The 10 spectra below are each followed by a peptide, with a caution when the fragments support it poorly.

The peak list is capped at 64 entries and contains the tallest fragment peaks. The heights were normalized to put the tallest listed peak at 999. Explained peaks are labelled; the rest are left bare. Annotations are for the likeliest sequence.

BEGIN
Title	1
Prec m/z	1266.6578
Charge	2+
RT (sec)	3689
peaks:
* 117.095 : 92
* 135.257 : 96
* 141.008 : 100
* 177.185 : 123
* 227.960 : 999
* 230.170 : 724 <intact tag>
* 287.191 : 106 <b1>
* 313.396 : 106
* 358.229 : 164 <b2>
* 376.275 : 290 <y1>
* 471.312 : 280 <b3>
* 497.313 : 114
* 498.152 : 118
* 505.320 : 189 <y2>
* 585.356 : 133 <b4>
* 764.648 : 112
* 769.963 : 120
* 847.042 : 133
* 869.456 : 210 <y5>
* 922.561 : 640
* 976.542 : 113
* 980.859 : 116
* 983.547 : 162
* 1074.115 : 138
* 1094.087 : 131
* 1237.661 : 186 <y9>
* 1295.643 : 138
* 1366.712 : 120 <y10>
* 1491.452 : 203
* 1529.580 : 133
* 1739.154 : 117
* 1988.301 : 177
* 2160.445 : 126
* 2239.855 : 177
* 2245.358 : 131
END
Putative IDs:
1. (+229.16)-GAINTTQSYEPSAISNYEK(+229.16) via the M+1 peak, 0.95
Modifications: a TMT 6/10/11-plex tag on the N-terminus and a TMT 6/10/11-plex tag on K19 | Formula: C105[13C]8H177N25[15N]2O38 | Organism: Drosophila melanogaster

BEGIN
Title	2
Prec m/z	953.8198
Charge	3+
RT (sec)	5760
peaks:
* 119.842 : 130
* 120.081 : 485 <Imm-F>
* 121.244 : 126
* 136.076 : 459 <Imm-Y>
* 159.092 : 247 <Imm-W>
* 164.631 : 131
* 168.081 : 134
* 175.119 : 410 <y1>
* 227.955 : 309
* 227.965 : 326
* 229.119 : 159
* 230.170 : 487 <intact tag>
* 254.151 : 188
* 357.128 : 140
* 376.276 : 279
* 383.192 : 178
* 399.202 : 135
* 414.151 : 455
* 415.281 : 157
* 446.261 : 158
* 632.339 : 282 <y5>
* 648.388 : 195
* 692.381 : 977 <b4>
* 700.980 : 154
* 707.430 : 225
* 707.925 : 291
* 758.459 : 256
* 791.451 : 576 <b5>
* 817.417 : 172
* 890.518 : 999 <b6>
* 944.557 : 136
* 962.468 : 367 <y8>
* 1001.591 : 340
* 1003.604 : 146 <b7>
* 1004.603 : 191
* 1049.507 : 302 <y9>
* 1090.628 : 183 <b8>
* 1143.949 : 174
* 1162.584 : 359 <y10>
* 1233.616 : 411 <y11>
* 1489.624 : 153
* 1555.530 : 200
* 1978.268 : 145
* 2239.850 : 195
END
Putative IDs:
1. (+229.16)-FISDVVLSSDGNYALSGSWDQTLR, 0.90
Modifications: a TMT 6/10/11-plex tag on the N-terminus | Formula: C124[13C]4H196N31[15N]O42 | Organism: Drosophila melanogaster

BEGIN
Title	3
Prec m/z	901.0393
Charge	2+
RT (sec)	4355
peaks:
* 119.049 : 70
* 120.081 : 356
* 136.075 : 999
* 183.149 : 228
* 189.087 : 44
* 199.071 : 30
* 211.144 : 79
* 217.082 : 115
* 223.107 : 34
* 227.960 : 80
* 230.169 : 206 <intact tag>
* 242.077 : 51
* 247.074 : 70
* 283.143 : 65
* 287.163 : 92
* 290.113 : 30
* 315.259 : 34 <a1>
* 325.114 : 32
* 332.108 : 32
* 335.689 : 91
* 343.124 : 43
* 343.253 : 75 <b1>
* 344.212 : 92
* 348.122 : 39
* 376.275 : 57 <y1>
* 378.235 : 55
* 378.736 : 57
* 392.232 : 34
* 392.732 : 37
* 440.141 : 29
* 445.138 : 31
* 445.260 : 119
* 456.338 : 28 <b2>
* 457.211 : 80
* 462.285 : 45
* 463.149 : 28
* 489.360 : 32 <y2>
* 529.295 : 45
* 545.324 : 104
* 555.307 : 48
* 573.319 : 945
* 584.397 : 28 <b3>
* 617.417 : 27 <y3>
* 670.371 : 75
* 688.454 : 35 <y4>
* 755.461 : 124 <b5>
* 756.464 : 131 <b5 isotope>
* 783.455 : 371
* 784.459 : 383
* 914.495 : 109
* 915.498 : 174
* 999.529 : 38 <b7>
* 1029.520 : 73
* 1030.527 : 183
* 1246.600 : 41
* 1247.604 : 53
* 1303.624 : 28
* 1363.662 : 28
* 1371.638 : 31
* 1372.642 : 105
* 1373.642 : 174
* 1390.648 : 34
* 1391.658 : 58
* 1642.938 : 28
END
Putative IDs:
1. (+229.16)-LLQGNDEIAQLK(+229.16) via the M+1 peak, 0.90
Modifications: a TMT 6/10/11-plex tag on the N-terminus and a TMT 6/10/11-plex tag on K12 | Formula: C74[13C]8H140N18[15N]2O24 | Organism: Drosophila melanogaster

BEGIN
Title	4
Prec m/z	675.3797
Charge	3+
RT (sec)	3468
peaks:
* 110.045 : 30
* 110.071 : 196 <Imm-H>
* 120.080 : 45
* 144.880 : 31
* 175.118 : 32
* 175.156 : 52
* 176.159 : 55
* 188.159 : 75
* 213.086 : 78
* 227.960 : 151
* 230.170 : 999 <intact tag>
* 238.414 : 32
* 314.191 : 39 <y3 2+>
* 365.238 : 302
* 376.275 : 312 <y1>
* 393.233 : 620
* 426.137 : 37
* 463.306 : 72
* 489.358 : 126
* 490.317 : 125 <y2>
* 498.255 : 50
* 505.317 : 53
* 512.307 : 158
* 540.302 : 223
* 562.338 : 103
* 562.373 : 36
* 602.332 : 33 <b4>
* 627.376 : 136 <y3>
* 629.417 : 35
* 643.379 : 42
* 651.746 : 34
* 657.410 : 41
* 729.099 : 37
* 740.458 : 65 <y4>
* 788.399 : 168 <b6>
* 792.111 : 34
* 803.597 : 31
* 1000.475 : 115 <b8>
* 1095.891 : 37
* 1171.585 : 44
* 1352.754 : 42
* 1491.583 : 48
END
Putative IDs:
1. (+229.16)-SEVGADPDVALLHNK(+229.16) via the M+1 peak, 0.99
Modifications: a TMT 6/10/11-plex tag on the N-terminus and a TMT 6/10/11-plex tag on K15 | Formula: C83[13C]8H149N21[15N]2O28 | Organism: Drosophila melanogaster

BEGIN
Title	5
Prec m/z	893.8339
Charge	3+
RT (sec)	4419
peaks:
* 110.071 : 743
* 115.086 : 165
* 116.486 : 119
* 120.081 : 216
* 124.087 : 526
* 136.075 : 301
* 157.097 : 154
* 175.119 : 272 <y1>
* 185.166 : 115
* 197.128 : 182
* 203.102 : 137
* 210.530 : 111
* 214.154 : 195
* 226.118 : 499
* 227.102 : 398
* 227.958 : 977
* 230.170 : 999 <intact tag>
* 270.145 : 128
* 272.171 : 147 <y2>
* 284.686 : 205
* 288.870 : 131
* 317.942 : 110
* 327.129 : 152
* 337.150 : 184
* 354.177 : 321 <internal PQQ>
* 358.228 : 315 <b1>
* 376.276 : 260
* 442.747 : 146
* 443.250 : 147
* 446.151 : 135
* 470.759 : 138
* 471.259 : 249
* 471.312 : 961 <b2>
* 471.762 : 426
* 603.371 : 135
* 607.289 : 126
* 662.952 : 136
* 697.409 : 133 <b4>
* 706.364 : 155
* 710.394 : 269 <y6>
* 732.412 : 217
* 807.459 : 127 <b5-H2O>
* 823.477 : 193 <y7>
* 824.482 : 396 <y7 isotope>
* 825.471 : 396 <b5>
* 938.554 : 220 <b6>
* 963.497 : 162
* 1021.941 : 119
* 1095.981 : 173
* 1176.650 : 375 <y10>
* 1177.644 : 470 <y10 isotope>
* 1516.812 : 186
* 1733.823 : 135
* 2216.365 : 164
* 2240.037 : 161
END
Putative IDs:
1. (+229.16)-QLPQ(+0.98)QIPQPELPQQLPNNLPR via the M+1 peak, 0.85
Modifications: a TMT 6/10/11-plex tag on the N-terminus and deamidation on Q4 | Formula: C117[13C]4H197N32[15N]O35

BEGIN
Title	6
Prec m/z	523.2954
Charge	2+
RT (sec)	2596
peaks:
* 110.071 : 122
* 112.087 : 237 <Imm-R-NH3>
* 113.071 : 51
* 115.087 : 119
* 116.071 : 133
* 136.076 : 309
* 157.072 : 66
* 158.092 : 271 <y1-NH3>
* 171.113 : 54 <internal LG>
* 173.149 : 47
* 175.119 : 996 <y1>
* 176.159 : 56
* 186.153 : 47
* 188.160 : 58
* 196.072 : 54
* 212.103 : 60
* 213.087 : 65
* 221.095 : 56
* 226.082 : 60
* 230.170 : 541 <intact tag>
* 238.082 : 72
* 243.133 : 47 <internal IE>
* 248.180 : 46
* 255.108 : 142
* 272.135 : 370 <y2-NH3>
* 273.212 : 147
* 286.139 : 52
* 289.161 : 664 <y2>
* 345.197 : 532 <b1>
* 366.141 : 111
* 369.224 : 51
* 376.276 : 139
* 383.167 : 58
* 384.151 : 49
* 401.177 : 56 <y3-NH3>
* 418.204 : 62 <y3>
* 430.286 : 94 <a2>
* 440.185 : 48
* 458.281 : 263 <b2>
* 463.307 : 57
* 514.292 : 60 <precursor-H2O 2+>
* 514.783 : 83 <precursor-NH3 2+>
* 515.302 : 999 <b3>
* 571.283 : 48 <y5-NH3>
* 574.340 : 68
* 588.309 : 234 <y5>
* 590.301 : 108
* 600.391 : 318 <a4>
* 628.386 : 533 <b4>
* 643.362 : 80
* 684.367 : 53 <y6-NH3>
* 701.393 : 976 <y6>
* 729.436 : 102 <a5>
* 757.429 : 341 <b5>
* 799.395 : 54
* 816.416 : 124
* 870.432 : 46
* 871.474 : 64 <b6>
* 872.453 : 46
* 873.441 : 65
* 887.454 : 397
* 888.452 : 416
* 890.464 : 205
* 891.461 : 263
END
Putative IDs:
1. (+229.16)-DLGIENR, 0.99
Modifications: a TMT 6/10/11-plex tag on the N-terminus | Formula: C41[13C]4H77N12[15N]O15

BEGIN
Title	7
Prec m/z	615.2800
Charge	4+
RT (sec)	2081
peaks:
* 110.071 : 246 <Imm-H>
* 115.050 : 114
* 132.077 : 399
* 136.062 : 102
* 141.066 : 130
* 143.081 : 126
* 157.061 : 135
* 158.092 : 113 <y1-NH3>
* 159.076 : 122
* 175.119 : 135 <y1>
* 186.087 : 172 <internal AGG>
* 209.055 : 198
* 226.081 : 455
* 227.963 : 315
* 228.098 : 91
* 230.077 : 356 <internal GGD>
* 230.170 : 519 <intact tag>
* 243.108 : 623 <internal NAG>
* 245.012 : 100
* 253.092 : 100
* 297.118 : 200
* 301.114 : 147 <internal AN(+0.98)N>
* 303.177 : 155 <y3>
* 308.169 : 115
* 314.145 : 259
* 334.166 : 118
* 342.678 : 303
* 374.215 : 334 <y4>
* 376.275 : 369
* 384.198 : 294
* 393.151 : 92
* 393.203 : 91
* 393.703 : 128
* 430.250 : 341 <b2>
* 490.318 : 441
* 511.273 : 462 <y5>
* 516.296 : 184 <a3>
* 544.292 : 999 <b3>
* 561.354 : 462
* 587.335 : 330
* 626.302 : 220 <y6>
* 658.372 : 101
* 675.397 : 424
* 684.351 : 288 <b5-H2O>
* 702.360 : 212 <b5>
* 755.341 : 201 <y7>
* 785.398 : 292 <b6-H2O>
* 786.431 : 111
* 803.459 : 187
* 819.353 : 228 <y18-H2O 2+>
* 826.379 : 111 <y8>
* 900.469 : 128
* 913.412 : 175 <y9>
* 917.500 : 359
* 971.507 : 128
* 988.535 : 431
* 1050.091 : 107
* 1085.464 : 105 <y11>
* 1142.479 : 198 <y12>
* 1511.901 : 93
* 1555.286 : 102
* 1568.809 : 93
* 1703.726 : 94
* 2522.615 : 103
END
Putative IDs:
1. (+229.16)-AENASTAAAN(+0.98)NAGGDSAEDHAAGR, 0.50
2. (+229.16)-AENASTAAANN(+0.98)AGGDSAEDHAAGR, 0.35
Organism: Drosophila melanogaster

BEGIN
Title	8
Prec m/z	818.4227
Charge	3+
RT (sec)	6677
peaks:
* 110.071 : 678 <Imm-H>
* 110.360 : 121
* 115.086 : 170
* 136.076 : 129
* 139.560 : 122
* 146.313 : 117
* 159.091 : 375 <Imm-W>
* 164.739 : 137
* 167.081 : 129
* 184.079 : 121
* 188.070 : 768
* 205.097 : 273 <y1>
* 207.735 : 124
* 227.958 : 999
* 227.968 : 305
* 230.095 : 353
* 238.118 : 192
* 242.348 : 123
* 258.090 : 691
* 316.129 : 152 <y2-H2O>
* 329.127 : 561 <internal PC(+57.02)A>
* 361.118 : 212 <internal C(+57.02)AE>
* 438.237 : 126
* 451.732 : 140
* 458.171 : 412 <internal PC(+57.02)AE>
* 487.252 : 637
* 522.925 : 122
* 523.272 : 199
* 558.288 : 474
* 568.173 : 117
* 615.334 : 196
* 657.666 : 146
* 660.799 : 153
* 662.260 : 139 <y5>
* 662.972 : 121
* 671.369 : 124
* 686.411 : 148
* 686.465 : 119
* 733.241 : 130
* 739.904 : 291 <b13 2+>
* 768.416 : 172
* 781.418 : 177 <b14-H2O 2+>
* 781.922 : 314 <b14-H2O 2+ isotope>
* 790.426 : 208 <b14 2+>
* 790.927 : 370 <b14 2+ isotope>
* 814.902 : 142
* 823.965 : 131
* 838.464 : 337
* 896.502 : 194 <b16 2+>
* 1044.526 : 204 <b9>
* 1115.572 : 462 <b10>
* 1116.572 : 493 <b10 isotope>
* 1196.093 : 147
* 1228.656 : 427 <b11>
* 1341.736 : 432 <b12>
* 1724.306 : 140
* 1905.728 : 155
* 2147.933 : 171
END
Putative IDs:
1. (+229.16)-GPASSC(+57.02)LAAAILHTLVPC(+57.02)AEW, 0.85
Modifications: a TMT 6/10/11-plex tag on the N-terminus, carbamidomethylation on C6 and carbamidomethylation on C18 | Formula: C106[13C]4H174N27[15N]O31S2 | Organism: Drosophila melanogaster

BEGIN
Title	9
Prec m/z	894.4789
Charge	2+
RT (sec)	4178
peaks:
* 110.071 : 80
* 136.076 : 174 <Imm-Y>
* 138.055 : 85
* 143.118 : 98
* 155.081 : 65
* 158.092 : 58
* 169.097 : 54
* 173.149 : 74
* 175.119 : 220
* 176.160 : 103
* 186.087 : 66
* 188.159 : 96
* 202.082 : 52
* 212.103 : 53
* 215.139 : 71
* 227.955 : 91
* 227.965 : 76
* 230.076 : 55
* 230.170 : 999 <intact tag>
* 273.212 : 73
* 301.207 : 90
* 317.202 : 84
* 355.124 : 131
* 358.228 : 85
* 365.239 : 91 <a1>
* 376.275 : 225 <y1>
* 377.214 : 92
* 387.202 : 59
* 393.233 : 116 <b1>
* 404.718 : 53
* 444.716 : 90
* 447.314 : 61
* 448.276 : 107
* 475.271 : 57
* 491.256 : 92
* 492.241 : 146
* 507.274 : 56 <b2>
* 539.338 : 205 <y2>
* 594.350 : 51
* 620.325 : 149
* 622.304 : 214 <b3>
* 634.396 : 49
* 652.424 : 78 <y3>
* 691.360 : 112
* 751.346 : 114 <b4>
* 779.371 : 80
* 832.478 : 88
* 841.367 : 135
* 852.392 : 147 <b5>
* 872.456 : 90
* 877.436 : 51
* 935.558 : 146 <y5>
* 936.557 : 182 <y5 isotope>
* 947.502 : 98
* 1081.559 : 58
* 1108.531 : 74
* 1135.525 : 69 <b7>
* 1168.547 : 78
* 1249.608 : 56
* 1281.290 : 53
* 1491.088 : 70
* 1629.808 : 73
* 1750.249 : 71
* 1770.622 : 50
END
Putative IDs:
1. (+229.16)-YNDETPWIYK(+229.16) via the M+1 peak, 0.99
Modifications: a TMT 6/10/11-plex tag on the N-terminus and a TMT 6/10/11-plex tag on K10 | Formula: C79[13C]8H125N15[15N]2O23

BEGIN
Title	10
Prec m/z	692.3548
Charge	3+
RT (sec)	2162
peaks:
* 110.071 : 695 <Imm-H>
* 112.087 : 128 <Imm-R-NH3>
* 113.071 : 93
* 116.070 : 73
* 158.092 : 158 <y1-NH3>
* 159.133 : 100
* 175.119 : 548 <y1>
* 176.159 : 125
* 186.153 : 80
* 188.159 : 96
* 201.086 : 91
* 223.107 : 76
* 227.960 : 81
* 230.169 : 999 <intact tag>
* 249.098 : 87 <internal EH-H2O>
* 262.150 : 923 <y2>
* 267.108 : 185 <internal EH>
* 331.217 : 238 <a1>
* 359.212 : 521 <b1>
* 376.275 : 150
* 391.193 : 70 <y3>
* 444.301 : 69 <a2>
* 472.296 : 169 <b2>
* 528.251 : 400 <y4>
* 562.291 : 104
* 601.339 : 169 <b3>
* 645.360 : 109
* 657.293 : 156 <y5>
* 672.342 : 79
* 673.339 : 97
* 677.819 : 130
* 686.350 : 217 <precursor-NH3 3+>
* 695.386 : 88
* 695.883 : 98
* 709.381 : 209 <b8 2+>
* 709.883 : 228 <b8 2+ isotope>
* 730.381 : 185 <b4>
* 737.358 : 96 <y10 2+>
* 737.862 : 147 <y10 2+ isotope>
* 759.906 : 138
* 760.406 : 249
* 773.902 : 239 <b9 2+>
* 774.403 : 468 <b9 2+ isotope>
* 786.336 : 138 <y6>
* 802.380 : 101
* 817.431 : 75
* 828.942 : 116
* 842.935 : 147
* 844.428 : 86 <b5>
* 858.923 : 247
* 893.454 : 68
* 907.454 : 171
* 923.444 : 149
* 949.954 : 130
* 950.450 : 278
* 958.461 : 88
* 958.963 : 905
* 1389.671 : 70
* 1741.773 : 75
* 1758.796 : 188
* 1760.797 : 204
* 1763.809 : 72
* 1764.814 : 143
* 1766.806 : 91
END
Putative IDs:
1. (+229.16)-EIEENSK(+229.16)EEHESR via the M+1 peak, 0.99
Modifications: a TMT 6/10/11-plex tag on the N-terminus and a TMT 6/10/11-plex tag on K7 | Formula: C80[13C]8H142N22[15N]2O33 | Organism: Drosophila melanogaster

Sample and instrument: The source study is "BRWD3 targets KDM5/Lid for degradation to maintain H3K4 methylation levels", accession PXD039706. Sampled organism(s): Drosophila melanogaster. The study asks how the Cul4-DDB1 substrate receptor BRWD3 controls H3K4 methylation in Drosophila. Anti-HA immunoprecipitates from embryos expressing BRWD3-HA and from Oregon-R control embryos (three biological replicates each) were TMT-labelled, pooled and analysed together to find BRWD3 interactors. Sample details: material: embryos; time: 18-24 h after egg laying; extract: anti-HA immunoprecipitation; mixed conditions: BRWD3-HA IP and Oregon-R control IP, 3 replicates each. Proteins were digested with trypsin. The measurements used Orbitrap Fusion as the mass spectrometer and HCD for fragmentation.